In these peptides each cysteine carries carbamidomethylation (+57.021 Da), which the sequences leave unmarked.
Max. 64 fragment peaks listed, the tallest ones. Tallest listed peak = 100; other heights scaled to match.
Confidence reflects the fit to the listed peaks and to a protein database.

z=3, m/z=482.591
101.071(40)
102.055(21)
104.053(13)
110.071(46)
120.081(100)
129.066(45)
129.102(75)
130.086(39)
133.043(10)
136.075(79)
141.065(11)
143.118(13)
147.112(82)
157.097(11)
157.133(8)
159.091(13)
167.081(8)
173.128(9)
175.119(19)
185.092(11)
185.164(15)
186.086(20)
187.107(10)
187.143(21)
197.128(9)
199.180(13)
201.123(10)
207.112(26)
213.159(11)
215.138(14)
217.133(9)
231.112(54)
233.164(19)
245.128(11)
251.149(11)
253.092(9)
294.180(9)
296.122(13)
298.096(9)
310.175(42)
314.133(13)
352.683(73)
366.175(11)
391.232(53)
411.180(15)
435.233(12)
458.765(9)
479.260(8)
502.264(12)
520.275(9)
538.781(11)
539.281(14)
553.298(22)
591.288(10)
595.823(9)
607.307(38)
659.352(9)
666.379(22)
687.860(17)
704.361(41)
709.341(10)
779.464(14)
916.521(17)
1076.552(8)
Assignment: AGGALCHILGSVYK
Confidence: 99%
Modifications: only the fixed ones | Chemical formula: C64H104N18O18S | Monoisotopic mass: 1444.7497 Da | Intensity explained: 48% | Source protein: SWI/SNF related, matrix associated, actin dependent regulator of chromatin subfamily c member 2 (smarcc1a, A0A671UVZ3) | Position in protein: 111-124 | Taxon: Sparus aurata | Measured neutral mass: 1444.751 Da
Peak identities: 101.07 a2, 110.07 H immonium, 129.07 b2, 129.10 y1-H2O, 130.09 y1-NH3, 133.04 C(cam) immonium, 136.08 Y immonium, 147.11 y1, 186.09 b3, 310.18 y2, 391.23 y3-H2O, 411.18 int(LCH), 458.77 y8^2+, 538.78 y9^2+, 539.28 y9^2+ isotope, 553.30 y5, 659.35 y12^2+, 666.38 y6, 687.86 y13^2+, 779.46 y7, 916.52 y8, 1076.55 y9

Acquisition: Species: Sparus aurata. Sample details: material: skin mucus; treatment: hypoxia. Digestion was done with trypsin. Source instrument: Q Exactive.